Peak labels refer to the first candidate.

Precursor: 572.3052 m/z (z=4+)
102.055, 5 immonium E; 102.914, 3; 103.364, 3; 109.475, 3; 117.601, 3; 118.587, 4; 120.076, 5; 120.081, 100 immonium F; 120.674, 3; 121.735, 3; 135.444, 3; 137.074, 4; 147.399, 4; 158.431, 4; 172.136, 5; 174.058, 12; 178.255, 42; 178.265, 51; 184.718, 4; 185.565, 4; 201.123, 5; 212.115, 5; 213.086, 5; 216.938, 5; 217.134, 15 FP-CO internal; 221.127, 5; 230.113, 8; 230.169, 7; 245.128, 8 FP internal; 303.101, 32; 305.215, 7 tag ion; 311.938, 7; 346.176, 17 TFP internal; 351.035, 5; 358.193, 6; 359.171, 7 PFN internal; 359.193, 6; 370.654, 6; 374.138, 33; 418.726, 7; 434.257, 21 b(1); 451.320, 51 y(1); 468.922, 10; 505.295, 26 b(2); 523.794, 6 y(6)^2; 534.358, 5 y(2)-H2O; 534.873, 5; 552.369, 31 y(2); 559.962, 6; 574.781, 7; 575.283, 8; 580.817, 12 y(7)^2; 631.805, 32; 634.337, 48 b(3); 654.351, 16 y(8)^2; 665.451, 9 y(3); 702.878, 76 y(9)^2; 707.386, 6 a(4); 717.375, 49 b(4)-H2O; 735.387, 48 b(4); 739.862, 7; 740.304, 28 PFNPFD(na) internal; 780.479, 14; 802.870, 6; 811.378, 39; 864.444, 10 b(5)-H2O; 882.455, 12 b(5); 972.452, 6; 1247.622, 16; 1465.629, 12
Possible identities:
- (tmtpro)-EAETFPFNPFDLTK(tmtpro) with a sodium ion in place of a proton (+21.982 Da); the site is not settled 0.90

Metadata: The sample is from Mus musculus. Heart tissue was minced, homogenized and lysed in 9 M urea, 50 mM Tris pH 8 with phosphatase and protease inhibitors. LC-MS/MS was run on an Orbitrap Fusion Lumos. Sample conditions: material: heart. Peptides were generated by digestion with trypsin. Peptides were fragmented with HCD and the spectra were recorded on Orbitrap Fusion Lumos.